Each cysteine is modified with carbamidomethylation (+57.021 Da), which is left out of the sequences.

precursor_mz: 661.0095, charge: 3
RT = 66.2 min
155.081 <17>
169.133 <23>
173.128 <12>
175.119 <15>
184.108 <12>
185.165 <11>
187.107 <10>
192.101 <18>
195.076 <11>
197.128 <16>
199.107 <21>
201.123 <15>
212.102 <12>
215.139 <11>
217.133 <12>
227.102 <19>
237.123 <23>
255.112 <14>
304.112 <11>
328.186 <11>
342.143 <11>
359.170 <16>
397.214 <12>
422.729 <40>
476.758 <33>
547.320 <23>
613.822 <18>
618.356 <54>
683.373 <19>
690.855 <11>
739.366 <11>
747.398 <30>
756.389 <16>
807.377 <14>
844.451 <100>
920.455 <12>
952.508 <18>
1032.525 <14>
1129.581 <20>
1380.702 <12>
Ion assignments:
m/z 175.119: y1
m/z 547.320: y5
m/z 618.356: y6
m/z 747.398: y7
m/z 844.451: y8
m/z 422.729: y8++
m/z 1032.525: y10
m/z 1129.581: y11
m/z 613.822: y12++
m/z 1380.702: y14
m/z 690.855: y14++
m/z 212.102: b2
m/z 359.170: b3
m/z 195.076: b2-NH3
m/z 342.143: b3-NH3
m/z 184.108: a2
m/z 155.081: internal-PG
m/z 197.128: internal-IT-H2O
m/z 199.107: internal-TP
m/z 215.139: internal-IT
m/z 227.102: internal-PE
Ranking:
1) NPFNKPGPPSTPEASAITR (99%)
Calculated monoisotopic mass: 1980.0065 Da
Error: +0.1 ppm
Bonds covered: 11 of 18
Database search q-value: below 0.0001
Protein: Titin isoform X1 (ttn.2, A0AC58GHF7)
Location: 23595-23613
Organism: Danio rerio
Order not fixed by the main ion series: N1-P2, N4-K5, P6-G7, S10-T11, S15-T18

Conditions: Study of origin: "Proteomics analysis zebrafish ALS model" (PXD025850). Derived from Danio rerio. The sample: material: whole larvae; time: 6 days post fertilization. Cleaved with trypsin. The instrument used was Q Exactive.